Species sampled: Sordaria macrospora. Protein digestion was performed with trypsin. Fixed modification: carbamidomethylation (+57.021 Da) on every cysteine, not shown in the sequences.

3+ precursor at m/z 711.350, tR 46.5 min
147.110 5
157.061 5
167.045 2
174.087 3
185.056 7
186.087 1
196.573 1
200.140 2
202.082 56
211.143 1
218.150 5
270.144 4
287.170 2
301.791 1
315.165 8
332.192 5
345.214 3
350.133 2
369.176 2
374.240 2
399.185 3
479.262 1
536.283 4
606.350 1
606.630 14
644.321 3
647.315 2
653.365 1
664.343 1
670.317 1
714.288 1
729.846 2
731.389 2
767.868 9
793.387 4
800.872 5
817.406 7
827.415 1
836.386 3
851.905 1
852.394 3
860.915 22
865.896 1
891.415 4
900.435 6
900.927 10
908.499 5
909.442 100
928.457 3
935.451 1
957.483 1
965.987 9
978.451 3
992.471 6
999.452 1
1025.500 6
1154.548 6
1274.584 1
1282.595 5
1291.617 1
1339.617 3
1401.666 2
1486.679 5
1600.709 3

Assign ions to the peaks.
147.110: y1 +K, 218.150: y2 +A, 332.192: y3 +N, 479.262: y4 +F, 536.283: y5 +G, 664.343: y6 +Q, 793.387: y7 +E, 1291.617: y11, 767.868: y13^2 +DQ, 817.406: y14^2 +V, 860.915: y15^2 +S, 909.442: y16^2 +P, 606.630: y16^3, 965.987: y17^2 +L, 644.321: y17^3, 202.082: b2 +SN, 315.165: b3 +L, 900.927: b16^2, 200.140: y2-H2O, 647.315: y6-NH3, 1401.666: y12-H2O, 851.905: y15-H2O^2, 852.394: y15-NH3^2, 900.435: y16-H2O^2, 957.483: y17-NH3^2, 185.056: b2-NH3, 174.087: a2, 287.170: a3, 186.087: internal QG, 211.143: internal LP, 399.185: internal PSVD

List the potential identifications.
1. SNLPSVDQLRNDEQGFNAK, almost certain, 99%
Another precursor seems to contribute: ASQGPVIVSSSQGGM(+15.99)DIEGVAK [z=3] - 374.240: y4, 653.365: b7, 731.389: y7, 935.451: y9, 992.471: y10